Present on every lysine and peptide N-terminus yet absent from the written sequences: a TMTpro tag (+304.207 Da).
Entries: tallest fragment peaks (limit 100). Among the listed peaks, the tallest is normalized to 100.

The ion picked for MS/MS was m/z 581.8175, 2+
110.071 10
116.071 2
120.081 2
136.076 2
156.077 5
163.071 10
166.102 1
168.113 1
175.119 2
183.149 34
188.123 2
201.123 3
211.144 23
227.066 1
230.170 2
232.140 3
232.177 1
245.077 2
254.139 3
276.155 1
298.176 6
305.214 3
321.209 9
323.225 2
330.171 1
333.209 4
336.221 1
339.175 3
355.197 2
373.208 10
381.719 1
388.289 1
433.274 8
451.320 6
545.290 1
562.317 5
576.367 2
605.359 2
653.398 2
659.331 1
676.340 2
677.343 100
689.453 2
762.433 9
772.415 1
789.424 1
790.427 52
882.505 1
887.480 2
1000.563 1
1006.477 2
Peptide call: QEDIPISG [near certain, 99%]
Modifications: only the fixed ones | Elemental formula: C44[13C]7H84N10[15N]2O18 | Error: +0.2 ppm | Explained intensity: 78% | Bonds covered: 6 of 7 | Observed mass: 1161.620 Da | Specificity: one end was not made by the enzyme | Order not fixed by the main ion series: S7-G8
Interpreted peaks: b3 at 677.343 | b4 at 790.427 | int IP-CO at 183.149 | int IP at 211.144 | y2 at 163.071 | y4 at 373.208 | a4 at 762.433 | b1 at 433.274 | int PIS at 298.176 | b2 at 562.317 | int IS at 201.123 | whole tag at 305.214 | b5 at 887.480 | y4-H2O at 355.197 | int ED at 245.077 | b6 at 1000.563 | y3 at 276.155 | b4-H2O at 772.415 | b3-H2O at 659.331 | int ED-H2O at 227.066 | b2-NH3 at 545.290

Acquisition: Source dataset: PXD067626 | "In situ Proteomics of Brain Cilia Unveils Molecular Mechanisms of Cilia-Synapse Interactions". The sample comes from Mus musculus. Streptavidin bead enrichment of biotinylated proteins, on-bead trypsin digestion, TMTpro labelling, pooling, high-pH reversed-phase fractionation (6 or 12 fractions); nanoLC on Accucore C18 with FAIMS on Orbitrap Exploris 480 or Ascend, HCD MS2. Sample conditions: extract: streptavidin-enriched biotinylated proteins; fraction: fraction 2. Digestion: trypsin. The experiment used HCD for fragmentation.